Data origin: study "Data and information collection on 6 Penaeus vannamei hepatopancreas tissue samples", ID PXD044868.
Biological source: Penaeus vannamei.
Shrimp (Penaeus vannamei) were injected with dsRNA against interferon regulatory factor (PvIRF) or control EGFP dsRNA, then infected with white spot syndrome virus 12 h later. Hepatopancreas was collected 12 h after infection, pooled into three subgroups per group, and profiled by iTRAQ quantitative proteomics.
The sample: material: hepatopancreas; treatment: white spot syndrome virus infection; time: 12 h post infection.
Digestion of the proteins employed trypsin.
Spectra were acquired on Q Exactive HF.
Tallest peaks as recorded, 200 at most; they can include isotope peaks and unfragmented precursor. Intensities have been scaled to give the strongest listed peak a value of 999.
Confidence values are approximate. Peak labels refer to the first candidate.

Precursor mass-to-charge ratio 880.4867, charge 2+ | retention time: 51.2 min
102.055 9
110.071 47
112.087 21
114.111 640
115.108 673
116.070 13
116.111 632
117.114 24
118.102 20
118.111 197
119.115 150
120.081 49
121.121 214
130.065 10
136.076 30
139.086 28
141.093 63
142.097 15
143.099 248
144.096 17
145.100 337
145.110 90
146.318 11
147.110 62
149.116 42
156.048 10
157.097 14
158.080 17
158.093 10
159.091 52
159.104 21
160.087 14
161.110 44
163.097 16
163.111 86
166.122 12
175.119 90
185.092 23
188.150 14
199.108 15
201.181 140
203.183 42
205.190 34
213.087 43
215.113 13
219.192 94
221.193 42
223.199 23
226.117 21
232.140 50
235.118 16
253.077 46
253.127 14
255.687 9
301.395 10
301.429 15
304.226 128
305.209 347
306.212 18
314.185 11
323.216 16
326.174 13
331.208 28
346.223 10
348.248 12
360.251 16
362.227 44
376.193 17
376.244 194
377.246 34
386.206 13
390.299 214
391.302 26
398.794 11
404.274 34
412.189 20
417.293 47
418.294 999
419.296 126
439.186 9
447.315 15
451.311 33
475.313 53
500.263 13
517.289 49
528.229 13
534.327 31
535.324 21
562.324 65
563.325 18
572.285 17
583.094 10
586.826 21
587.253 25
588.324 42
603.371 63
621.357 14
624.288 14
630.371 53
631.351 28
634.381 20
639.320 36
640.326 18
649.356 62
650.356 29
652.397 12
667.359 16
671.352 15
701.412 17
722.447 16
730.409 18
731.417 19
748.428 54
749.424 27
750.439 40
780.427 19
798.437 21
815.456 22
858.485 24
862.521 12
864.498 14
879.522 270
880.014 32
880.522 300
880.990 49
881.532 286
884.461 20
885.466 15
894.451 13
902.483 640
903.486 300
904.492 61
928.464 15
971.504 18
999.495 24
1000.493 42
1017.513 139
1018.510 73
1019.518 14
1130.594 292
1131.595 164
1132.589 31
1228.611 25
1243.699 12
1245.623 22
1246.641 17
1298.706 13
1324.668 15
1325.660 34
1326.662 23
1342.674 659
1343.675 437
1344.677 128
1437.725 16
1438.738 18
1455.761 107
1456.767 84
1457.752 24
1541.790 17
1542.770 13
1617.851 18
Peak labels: y1 +R at 175.119, y2 +G at 232.140, y3 +V at 331.208, y4 +W at 517.289, y5 +A at 588.324, y6 +L at 701.412, y7 +N at 815.456, y8 +S at 902.483, y9 +N[Deamidated] at 1017.513, y10 +L at 1130.594, y11 +D at 1245.623, y12 +P at 1342.674, b1 +[iTRAQ8plex]-I at 418.294, b3 +PD at 630.371, b5 +LN[Deamidated] at 858.485, y1-NH3 at 158.093, y2-NH3 at 215.113, y3-NH3 at 314.185, y4-NH3 at 500.263, y9-H2O at 999.495, y9-NH3 at 1000.493, y12-H2O at 1324.668, y12-NH3 at 1325.660, a1 at 390.299, int(VG) at 157.097, int(PD-CO) at 185.092, int(PD) at 213.087, int(SNLA) at 386.206, int(PDLN[Deamidated]S) at 528.229, immonium R-NH3 at 112.087, immonium W at 159.091, reporter ion at 114.111, reporter ion at 115.108, reporter ion at 116.111, reporter ion at 117.114, reporter ion at 118.102, reporter ion at 118.111, reporter ion at 119.115, reporter ion at 121.121, a1 M+1 at 391.302, b1 M+1 at 419.296, y8 M+1 at 903.486, y8 M+2 at 904.492, y9 M+1 at 1018.510, y9 M+2 at 1019.518, y10 M+1 at 1131.595, y10 M+2 at 1132.589, y12-NH3 M+1 at 1326.662, y12 M+1 at 1343.675, y12 M+2 at 1344.677
Match: [iTRAQ8plex]-IPDLN[Deamidated]SNLAWVGR
Probability: 99%
Precursor error: +1.0 ppm; Explained intensity: 60%; Cleavages seen: 12 of 12; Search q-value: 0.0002; Protein match: Uncharacterized protein (C7M84_009146, A0A3R7M492); Location: 139-151; Organism: Penaeus vannamei; Residues whose order the peaks leave open: none